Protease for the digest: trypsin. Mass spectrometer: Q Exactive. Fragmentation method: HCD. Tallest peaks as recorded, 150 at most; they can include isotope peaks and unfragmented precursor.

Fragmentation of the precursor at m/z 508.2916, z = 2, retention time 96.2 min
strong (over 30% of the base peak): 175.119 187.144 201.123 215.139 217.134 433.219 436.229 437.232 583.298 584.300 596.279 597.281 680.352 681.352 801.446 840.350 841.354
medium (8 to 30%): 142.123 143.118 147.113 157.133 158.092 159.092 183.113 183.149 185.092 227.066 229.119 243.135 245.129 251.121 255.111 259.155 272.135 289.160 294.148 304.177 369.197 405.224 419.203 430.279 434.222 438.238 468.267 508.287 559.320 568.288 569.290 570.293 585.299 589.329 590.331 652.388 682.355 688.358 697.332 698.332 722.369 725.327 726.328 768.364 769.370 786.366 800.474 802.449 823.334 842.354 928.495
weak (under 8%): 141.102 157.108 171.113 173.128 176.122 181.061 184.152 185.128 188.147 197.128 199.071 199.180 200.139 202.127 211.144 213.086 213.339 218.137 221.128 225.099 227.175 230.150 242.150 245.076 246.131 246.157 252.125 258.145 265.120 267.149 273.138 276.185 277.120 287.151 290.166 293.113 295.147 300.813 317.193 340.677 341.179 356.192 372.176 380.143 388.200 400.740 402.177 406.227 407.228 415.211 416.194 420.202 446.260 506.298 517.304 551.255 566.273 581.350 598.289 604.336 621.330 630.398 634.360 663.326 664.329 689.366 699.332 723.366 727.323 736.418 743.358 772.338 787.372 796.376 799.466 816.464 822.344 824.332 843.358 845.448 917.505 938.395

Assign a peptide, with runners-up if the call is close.
TILEELAAR
ID confidence: confident
Runners-up: none close

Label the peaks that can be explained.
187.14 -> a2 | 801.45 -> y7 | 175.12 -> y1 | 215.14 -> b2 | 688.36 -> y6 | 802.45 -> y7 13C | 559.32 -> y5 | 158.09 -> y1-17 | 430.28 -> y4 | 157.11 -> y1-18 | 689.37 -> y6 13C | 188.15 -> a2 13C | 176.12 -> y1 13C | 317.19 -> y3 | 197.13 -> b2-18 | 246.16 -> y2 | 372.18 -> int LEE
Likely interfering peptide: RFEYEDPFFNR, charge 3, m/z 507.24; its peaks: 289.16 -> y2 | 304.18 -> b2 | 433.22 -> b3 | 436.23 -> y3 | 583.30 -> y4 | 596.28 -> b4 | 680.35 -> y5 | 725.33 -> b5 | 840.35 -> b6